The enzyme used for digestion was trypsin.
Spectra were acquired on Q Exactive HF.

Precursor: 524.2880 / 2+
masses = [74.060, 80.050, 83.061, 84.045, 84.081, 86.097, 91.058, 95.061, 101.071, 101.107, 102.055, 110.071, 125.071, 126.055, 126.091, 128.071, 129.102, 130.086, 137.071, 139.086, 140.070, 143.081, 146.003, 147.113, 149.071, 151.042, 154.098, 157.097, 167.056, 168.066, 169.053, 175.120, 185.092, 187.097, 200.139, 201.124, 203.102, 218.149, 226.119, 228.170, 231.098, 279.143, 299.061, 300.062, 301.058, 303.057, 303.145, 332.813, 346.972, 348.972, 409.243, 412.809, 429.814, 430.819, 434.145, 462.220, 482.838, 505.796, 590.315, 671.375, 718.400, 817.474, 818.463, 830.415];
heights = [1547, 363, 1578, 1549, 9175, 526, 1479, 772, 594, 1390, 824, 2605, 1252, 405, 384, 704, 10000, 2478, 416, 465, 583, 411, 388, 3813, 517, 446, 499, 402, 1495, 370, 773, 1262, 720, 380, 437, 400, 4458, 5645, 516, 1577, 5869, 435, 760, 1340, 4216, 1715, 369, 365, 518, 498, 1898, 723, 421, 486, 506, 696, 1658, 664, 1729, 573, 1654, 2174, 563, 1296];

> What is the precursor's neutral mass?
Result 1046.561 Da; calc: (m/z − 1.00728) × 2.

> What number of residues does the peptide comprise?
Residue count: 9.

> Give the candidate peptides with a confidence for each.
TEVKKEDAK
Probability: 99%

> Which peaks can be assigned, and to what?
129.102,y_1-H2O
84.081,imm. K-NH3
231.098,b_2
218.149,y_2
203.102,a_2
147.113,y_1
130.086,y_1-NH3
817.474,y_7
409.243,y_7^2
590.315,y_5
718.400,y_6
84.045,imm. E-H2O
74.060,a_1
101.107,imm. K
830.415,b_7
102.055,imm. E
462.220,y_4
200.139,y_2-H2O
201.124,y_2-NH3

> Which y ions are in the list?
y1, y2, y4, y5, y6 and y7.